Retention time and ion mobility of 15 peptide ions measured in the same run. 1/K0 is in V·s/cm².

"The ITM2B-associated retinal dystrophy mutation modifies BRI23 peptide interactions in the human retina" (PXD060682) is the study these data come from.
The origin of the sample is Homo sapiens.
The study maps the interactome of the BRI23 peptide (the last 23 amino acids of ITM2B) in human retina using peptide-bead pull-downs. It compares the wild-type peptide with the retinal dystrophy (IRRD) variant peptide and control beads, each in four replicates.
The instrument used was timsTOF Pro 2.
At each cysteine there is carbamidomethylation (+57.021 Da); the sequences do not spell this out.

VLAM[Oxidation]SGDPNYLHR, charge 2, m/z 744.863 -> 1/K0 1.050, RT 20.7 min
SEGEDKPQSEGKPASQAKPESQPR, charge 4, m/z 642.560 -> 1/K0 0.903, RT 5.4 min
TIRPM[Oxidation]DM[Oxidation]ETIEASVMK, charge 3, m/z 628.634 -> 1/K0 0.810, RT 35.1 min
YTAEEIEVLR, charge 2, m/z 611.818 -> 1/K0 0.913, RT 26.6 min
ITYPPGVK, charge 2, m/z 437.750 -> 1/K0 0.766, RT 15.8 min
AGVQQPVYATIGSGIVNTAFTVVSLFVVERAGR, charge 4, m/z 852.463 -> 1/K0 1.113, RT 42.6 min
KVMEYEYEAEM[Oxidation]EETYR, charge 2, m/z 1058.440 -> 1/K0 1.210, RT 24.1 min
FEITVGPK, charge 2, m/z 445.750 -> 1/K0 0.788, RT 23.5 min
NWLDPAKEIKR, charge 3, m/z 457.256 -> 1/K0 0.759, RT 21.2 min
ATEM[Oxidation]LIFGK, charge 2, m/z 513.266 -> 1/K0 0.845, RT 31.2 min
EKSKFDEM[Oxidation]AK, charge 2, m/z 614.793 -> 1/K0 0.905, RT 8.1 min
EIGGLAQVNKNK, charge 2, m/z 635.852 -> 1/K0 0.952, RT 37.8 min
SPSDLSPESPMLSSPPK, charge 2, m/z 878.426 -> 1/K0 1.084, RT 24.8 min
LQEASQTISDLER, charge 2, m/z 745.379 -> 1/K0 1.047, RT 22.7 min
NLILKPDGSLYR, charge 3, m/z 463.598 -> 1/K0 0.779, RT 25.3 min